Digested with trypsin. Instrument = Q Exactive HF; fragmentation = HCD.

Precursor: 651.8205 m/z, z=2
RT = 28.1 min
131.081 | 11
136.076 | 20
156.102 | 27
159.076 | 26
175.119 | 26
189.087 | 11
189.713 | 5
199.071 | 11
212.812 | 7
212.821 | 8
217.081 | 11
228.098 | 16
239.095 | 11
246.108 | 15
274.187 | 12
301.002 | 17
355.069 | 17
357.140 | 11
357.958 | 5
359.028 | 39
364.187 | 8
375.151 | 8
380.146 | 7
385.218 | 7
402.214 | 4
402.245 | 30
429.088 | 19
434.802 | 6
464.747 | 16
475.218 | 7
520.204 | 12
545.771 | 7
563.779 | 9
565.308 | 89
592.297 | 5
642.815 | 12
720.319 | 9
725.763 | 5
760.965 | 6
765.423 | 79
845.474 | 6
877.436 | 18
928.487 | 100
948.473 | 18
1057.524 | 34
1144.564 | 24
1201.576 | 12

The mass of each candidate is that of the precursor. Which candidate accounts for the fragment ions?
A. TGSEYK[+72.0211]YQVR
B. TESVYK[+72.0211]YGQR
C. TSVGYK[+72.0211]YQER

A fits best. Per candidate, the matched b and y ions number 13 for A, 2 for B and 3 for C.

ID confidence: 90%
Fragment ions: [(131.08, "a2"), (136.08, "imm. Y"), (159.08, "b2"), (175.12, "y1"), (189.09, "internal SE-CO"), (199.07, "internal SE-H2O"), (217.08, "internal SE"), (228.10, "b3-H2O"), (246.11, "b3"), (274.19, "y2"), (357.14, "b4-H2O"), (364.19, "internal YK[+72.0211]"), (375.15, "b4"), (380.15, "internal SEY"), (385.22, "y3-NH3"), (402.25, "y3"), (464.75, "y6 2+"), (520.20, "b5-H2O"), (563.78, "y8-H2O 2+"), (565.31, "y4"), (642.82, "precursor-H2O 2+"), (720.32, "b6-H2O"), (765.42, "y5"), (928.49, "y6"), (1057.52, "y7"), (1144.56, "y8"), (1201.58, "y9")]